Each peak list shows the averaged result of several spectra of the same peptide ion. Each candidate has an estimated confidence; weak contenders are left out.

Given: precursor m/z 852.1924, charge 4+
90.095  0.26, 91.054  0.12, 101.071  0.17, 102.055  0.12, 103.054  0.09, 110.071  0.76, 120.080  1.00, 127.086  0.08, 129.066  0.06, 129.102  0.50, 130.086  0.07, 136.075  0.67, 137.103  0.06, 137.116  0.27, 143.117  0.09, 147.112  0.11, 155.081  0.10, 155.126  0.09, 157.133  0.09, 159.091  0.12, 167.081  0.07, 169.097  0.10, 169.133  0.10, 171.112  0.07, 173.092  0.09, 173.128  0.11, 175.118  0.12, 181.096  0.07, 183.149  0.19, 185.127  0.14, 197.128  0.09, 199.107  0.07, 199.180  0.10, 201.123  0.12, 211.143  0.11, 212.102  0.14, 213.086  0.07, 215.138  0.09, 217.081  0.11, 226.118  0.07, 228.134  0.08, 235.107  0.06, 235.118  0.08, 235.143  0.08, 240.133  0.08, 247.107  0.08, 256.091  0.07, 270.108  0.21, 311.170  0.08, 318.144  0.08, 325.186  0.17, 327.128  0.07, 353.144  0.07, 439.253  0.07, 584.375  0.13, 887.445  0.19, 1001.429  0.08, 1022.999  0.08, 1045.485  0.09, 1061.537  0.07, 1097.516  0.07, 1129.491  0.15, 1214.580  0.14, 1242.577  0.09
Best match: YFREEFEAGIKQPFSN(deam)THLIN(deam)GIQPNLLK (0.45); else YFREEFEAGIKQPFSNTHLIN(deam)GIQ(deam)PNLLK (0.05)
Explained peaks for the leading candidate: 101.071 imm(Q), 102.055 imm(E), 110.071 imm(H), 120.080 imm(F), 129.102 y1-H2O, 130.086 y1-NH3, 136.075 imm(Y), 147.112 y1, 325.186 int PNL, 584.375 y5, 1001.429 b7, 1129.491 b9, 1214.580 a10, 1242.577 b10

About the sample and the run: The sample was prepared from Escherichia coli. Fragmentation used: HCD.